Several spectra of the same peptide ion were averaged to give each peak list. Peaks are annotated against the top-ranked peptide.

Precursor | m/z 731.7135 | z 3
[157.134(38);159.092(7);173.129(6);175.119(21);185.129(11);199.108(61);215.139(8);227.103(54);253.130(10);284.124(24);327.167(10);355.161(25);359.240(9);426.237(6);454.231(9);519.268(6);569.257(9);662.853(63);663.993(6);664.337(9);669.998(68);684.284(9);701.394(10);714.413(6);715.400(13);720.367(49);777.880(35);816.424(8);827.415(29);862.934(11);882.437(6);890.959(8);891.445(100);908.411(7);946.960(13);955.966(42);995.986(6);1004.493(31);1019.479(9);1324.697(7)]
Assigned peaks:
175.12: y1 +R
359.24: y3 +AI
701.39: y6 +VNE
816.42: y7 +D
185.13: b2 +AI
157.13: a2
Potential peptides:
* AIPEGAVDNAQLR(ac)DVNEAIR 0.90
Mods: acetylation on R13 | Theoretical neutral mass: 2192.1186 Da | Intensity explained: 11% | Bond coverage: 5 of 19 | Order taken from the database: A1-I2, P3-R13, V15-E17, A18-I19

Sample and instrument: organism=Escherichia coli. The technique used to fragment the peptides was HCD.